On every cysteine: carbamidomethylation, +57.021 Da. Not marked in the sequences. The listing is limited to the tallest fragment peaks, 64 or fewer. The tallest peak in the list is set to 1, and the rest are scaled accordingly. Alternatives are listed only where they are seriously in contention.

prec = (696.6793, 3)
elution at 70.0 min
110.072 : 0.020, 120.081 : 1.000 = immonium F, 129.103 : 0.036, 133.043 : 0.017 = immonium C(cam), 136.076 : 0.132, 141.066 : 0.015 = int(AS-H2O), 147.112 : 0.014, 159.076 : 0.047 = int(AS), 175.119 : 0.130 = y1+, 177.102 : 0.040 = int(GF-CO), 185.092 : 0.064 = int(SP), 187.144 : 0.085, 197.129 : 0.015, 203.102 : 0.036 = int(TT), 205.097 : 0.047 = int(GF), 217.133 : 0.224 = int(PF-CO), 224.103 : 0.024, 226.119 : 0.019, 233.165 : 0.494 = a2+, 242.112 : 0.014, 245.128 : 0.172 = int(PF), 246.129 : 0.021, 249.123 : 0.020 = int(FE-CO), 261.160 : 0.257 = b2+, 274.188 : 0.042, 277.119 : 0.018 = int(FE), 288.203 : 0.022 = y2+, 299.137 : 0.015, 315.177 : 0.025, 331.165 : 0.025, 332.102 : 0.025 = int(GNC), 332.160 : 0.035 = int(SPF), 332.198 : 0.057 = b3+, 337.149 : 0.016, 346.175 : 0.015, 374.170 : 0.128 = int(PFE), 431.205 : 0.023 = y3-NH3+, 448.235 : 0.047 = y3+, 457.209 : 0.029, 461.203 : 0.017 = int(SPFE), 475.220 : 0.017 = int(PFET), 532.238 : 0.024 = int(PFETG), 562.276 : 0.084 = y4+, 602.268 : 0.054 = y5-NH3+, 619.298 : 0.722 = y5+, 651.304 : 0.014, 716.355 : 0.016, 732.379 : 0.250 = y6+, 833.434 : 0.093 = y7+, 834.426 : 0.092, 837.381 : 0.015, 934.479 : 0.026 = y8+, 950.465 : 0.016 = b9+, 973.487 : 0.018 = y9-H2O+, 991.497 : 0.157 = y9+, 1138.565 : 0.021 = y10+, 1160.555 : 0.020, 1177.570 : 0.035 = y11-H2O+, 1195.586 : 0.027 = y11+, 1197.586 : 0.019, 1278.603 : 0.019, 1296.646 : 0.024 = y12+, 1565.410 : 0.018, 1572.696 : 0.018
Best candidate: FIASPFETGFGTTIGNCLR
Confidence in the match: 99%
Close rivals: none found
Molecular formula: C94H142N24O28S
Calculated monoisotopic mass: 2087.0146 Da
Mass error: +0.7 ppm
Cleavages seen: 14 of 18
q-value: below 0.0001
From protein: DNA-directed RNA polymerase subunit alpha (rpoA, A0A0B7GX48)
Protein positions: 30-48

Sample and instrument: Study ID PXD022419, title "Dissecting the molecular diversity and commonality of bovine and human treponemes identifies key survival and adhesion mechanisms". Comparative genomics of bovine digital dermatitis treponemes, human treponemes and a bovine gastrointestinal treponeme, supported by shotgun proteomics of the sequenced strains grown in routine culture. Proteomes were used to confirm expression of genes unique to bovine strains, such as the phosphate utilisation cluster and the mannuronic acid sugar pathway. Experimental condition: material: cell pellet. Protease used: trypsin. Instrument of acquisition: Q Exactive.